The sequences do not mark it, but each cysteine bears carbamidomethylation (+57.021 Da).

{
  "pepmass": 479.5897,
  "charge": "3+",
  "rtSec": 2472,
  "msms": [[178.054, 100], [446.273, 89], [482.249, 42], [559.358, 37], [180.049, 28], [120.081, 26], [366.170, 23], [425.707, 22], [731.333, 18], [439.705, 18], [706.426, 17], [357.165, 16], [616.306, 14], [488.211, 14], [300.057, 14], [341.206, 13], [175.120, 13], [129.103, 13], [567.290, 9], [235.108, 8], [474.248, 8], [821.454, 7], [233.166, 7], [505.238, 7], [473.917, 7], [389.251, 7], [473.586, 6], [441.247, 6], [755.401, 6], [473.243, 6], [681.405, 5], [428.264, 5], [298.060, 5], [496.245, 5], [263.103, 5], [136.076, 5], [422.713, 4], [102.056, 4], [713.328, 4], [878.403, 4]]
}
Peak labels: 175.120 y1+ | 389.251 y3+ | 446.273 y4+ | 559.358 y5+ | 706.426 y6+ | 821.454 y7+ | 441.247 y11+++ | 488.211 b4+ | 616.306 b5+ | 731.333 b6+ | 366.170 b6++ | 878.403 b7+ | 439.705 b7++ | 496.245 b8++ | 428.264 y4-H2O+ | 713.328 b6-H2O+ | 357.165 b6-H2O++ | 473.586 prec-H2O+++ | 473.917 prec-NH3+++ | 235.108 internal DF-CO | 263.103 internal DF | 102.056 imm E | 120.081 imm F | 474.248 prec-NH3+++ iso1
Interpretation: DRSEKDFLGTIR, probability 99%
Monoisotopic mass: 1435.7419 Da
Bond coverage: 8 of 11
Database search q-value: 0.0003
Precursor neutral mass: 1435.747 Da
Residues the ladder does not order: R2-E4, T10-I11

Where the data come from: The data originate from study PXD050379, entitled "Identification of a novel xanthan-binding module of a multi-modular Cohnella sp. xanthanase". The analysed material came from Cohnella sp. Sample conditions: strain: 56 VKM B-36720; genome: JAZDQE000000000; material: culture supernatant (secretome); extract: in-gel tryptic digest. Peptides were generated by digestion with trypsin. The spectra come from Q Exactive HF, and fragmentation was by HCD.